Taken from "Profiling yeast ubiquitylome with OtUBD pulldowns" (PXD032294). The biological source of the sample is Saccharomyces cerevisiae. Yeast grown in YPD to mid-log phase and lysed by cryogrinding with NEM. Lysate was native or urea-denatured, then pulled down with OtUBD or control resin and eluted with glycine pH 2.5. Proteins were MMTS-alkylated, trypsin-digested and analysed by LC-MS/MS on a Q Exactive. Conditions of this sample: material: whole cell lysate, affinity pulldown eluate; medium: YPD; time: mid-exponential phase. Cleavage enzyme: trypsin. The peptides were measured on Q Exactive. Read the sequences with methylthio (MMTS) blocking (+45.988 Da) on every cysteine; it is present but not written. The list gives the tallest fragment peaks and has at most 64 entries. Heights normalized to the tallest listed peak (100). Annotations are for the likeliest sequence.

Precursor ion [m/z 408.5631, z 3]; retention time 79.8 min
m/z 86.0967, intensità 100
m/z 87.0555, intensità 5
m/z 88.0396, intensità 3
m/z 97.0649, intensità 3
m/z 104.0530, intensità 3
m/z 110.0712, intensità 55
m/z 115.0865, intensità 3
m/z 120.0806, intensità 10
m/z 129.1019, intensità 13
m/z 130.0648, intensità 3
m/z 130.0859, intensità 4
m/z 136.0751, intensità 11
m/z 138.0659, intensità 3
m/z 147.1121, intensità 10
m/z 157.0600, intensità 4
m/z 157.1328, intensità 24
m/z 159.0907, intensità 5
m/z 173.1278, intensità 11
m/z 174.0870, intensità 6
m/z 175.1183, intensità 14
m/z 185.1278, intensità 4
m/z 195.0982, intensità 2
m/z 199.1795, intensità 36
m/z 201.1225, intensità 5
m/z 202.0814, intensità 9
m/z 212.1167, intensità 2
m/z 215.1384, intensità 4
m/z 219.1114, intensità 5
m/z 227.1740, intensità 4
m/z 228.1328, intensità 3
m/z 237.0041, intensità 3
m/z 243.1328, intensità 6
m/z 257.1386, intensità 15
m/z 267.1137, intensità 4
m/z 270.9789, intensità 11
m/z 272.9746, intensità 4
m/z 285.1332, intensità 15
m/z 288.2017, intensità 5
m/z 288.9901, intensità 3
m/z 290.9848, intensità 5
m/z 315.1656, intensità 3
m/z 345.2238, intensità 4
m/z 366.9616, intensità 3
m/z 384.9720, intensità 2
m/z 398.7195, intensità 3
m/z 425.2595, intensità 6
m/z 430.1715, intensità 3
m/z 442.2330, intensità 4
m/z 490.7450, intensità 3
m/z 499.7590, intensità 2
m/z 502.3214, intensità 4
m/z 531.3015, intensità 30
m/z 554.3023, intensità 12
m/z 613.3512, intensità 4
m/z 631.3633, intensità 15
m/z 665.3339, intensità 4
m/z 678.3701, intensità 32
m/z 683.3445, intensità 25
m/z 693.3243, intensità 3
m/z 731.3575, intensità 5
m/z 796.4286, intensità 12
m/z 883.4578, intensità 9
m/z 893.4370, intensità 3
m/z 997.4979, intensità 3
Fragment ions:
* 175.1183 = y1 +R
* 288.2017 = y2 +L
* 425.2595 = y3 +H
* 554.3023 = y4 +E
* 683.3445 = y5 +E
* 796.4286 = y6 +L
* 398.7195 = y6++
* 883.4578 = y7 +S
* 442.2330 = y7++
* 997.4979 = y8 +N
* 227.1740 = b2 +LI
* 665.3339 = y5-H2O
* 490.7450 = y8-NH3++
* 199.1795 = a2
* 173.1278 = internal SL-CO
* 174.0870 = internal NS-CO
* 201.1225 = internal SL
* 202.0814 = internal NS
* 215.1384 = internal LE-CO
* 228.1328 = internal IN
* 243.1328 = internal LE
* 315.1656 = internal INS
* 86.0967 = immonium L/I
* 87.0555 = immonium N
* 110.0712 = immonium H
Peptide matches:
1) LINSLEEHLR (0.99)
PTMs: none; Molecular formula: C53H90N16O17; Theoretical neutral mass: 1222.6670 Da; Explained intensity: 55%; Bonds covered: 8 of 9; Source protein: Clathrin coat assembly protein AP180B (YAP1802, P53309); Position in protein: 255-264; Protein's organism: Saccharomyces cerevisiae